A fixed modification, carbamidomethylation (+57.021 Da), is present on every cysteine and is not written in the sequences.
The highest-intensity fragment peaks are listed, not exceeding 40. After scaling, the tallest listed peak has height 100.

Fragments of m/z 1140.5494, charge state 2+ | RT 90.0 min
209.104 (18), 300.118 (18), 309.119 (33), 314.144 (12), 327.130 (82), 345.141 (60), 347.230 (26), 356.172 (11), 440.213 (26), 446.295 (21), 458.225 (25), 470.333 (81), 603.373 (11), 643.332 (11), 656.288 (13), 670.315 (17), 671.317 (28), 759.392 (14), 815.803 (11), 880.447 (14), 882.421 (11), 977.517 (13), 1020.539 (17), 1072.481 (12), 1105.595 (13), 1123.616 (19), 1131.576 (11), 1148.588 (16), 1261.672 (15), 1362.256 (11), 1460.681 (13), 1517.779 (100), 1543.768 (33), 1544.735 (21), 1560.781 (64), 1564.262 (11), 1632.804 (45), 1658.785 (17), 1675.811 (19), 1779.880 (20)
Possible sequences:
1. ESQLFDPSDLQDTSNR(+0.98)VTVK (good, 90%)
PTMs: citrullination on R16 | Intensity explained: 47% | Bond coverage: 10 of 19 | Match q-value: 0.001 | Taxon: Homo sapiens | Order not shown by the fragments: E1-Q3, P7-D9, D12-N15, T18-K20
Matched peaks:
  300.118 internal DPS
  327.130 b_3-H2O
  345.141 b_3
  347.230 y_3
  440.213 b_4-H2O
  446.295 y_4
  458.225 b_4
  603.373 y_5
  656.288 internal PSDLQD
  1020.539 y_9
  1131.576 y_10-NH3
  1148.588 y_10
  1261.672 y_11
  1543.768 y_14-NH3
  1560.781 y_14
  1658.785 y_15-NH3
  1675.811 y_15

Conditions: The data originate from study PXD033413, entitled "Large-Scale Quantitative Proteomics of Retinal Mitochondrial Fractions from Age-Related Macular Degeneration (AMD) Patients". Origin (species): Homo sapiens. The sample: material: retinal pigment epithelium, organelle-enriched fraction; clinical group: early AMD (Minnesota Grading System stage 2). Digestion of the proteins employed trypsin. MS instrument: Orbitrap Fusion Lumos.